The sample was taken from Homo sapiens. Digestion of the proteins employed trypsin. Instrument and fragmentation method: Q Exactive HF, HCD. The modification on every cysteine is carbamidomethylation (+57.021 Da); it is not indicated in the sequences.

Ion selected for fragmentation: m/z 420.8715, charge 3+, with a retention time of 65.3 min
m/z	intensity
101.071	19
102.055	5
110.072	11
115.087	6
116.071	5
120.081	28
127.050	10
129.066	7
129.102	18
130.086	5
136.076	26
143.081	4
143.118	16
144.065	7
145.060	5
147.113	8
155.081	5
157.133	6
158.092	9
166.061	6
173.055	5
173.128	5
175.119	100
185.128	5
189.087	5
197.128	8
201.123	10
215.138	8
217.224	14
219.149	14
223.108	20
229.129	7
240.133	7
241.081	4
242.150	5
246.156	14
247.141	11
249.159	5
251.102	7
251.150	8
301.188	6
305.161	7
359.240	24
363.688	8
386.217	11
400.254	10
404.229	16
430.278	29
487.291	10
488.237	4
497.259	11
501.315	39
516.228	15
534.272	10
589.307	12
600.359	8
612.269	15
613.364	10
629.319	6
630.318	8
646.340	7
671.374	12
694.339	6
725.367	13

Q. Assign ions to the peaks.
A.
175.119  y1 +R
497.259  y4 +QGH
725.367  y6 +LD
488.237  y8++ +SY
173.055  b2 +GD
158.092  y1-NH3
145.060  a2
101.071  immonium Q
110.072  immonium H
136.076  immonium Y

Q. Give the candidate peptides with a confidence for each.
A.
1. GDLSYLDQGHR: very strong, 98%
Probably co-isolated: KEEELQAALAR, 3+, precursor 419.90. Ions: y2 246.156, y3 359.240, y4 430.278, y5 501.315, b4 516.228, b5 629.319